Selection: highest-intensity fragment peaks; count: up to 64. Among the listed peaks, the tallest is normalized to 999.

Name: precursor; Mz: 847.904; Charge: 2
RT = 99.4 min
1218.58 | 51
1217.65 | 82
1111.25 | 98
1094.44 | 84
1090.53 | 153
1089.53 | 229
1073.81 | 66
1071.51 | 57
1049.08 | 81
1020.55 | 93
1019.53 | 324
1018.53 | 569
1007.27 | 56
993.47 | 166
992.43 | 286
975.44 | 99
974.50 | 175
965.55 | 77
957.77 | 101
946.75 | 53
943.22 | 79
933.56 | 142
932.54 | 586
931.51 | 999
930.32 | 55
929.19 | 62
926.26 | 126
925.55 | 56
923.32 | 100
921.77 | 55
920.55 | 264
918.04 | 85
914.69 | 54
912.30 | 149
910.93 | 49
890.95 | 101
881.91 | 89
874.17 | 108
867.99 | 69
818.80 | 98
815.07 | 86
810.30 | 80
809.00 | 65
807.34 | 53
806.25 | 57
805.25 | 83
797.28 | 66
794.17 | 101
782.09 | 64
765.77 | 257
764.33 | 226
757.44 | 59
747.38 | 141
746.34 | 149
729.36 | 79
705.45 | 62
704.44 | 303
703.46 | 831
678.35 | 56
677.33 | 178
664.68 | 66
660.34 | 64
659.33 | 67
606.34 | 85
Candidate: DSFQQASPMPRLGNF
Posterior probability: 99%
Modified residues: none
Explained intensity: 56%
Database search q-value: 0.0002
Organism: Schizosaccharomyces pombe
Observed mass: 1693.793 Da
Labelled peaks:
1218.58 | 51 = y11+ M+1
1217.65 | 82 = y11+
1111.25 | 98 = ?
1094.44 | 84 = ?
1090.53 | 153 = ?
1089.53 | 229 = y10+ or b10+
1073.81 | 66 = ?
1071.51 | 57 = ?
1049.08 | 81 = ?
1020.55 | 93 = ?
1019.53 | 324 = y9+ M+1
1018.53 | 569 = y9+
1007.27 | 56 = ?
993.47 | 166 = b9+ M+1
992.43 | 286 = b9+
975.44 | 99 = ?
974.50 | 175 = b9-H2O+
965.55 | 77 = ?
957.77 | 101 = ?
946.75 | 53 = ?
943.22 | 79 = ?
933.56 | 142 = ?
932.54 | 586 = y8+ M+1
931.51 | 999 = y8+
930.32 | 55 = ?
929.19 | 62 = ?
926.26 | 126 = ?
925.55 | 56 = ?
923.32 | 100 = ?
921.77 | 55 = ?
920.55 | 264 = ?
918.04 | 85 = ?
914.69 | 54 = ?
912.30 | 149 = ?
910.93 | 49 = ?
890.95 | 101 = ?
881.91 | 89 = ?
874.17 | 108 = ?
867.99 | 69 = ?
818.80 | 98 = ?
815.07 | 86 = ?
810.30 | 80 = ?
809.00 | 65 = ?
807.34 | 53 = ?
806.25 | 57 = ?
805.25 | 83 = ?
797.28 | 66 = ?
794.17 | 101 = ?
782.09 | 64 = ?
765.77 | 257 = ?
764.33 | 226 = b7+
757.44 | 59 = ?
747.38 | 141 = ?
746.34 | 149 = b7-H2O+
729.36 | 79 = ?
705.45 | 62 = ?
704.44 | 303 = y6+ M+1
703.46 | 831 = y6+
678.35 | 56 = b6+ M+1
677.33 | 178 = b6+
664.68 | 66 = ?
660.34 | 64 = ?
659.33 | 67 = b6-H2O+
606.34 | 85 = y5+ or b5+

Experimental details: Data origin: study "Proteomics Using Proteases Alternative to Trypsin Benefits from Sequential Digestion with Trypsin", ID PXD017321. The sample was obtained from Schizosaccharomyces pombe OY26. The sample: strain: oy26; material: whole cell lysate; extract: in-gel digest with AspN. The digestion used Asp-N. Spectra were recorded on LTQ Orbitrap Elite using CID fragmentation. Fragments were measured at unit resolution, so match them within 0.5 m/z.